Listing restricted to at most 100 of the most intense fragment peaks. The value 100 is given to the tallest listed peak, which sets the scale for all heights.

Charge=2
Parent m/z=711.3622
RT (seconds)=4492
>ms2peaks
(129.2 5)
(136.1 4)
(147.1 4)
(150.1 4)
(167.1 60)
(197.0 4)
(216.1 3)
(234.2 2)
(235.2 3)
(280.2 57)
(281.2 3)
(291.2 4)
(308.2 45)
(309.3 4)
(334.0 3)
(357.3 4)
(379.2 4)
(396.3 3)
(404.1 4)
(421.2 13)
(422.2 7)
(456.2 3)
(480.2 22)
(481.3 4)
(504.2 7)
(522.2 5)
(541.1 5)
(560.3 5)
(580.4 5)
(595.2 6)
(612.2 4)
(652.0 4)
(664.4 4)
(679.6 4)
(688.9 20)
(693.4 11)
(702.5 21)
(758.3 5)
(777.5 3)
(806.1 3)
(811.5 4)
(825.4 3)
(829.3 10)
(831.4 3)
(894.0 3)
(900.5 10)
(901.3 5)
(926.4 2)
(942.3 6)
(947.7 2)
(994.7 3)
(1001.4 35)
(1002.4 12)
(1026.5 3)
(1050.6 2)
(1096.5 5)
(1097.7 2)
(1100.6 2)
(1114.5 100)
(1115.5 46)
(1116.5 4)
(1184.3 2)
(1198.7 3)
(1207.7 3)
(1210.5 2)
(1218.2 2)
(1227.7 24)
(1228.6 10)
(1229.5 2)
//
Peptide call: H[Carbamidomethyl]ILTAAYDTGFR
Conf.: 60%
Competing matches: [Carbamidomethyl]-HILTAAYDTGFR (confidence 30%)
Peaks accounted for, assuming the first:
- 136.1: Y immonium
- 167.1: a1
- 280.2: a2
- 308.2: b2
- 379.2: y3
- 421.2: b3
- 480.2: y4
- 481.3: y4+i
- 504.2: b4-H2O
- 595.2: y5
- 664.4: b6
- 702.5: precursor-H2O²⁺
- 758.3: y6
- 829.3: y7
- 900.5: y8
- 901.3: y8+i
- 942.3: b8
- 1001.4: y9
- 1002.4: y9+i
- 1096.5: y10-H2O
- 1097.7: y10-H2O+i
- 1100.6: b10
- 1114.5: y10
- 1115.5: y10+i
- 1210.5: y11-NH3
- 1227.7: y11
- 1228.6: y11+i

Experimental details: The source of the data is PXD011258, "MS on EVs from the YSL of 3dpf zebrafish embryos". The sample was obtained from Danio rerio. Conditions of this sample: material: extracellular vesicles. Protein digestion was performed with trypsin. Fragment spectra were generated by HCD and measured on LTQ Orbitrap. Expect fragment mass errors of up to 0.5 m/z.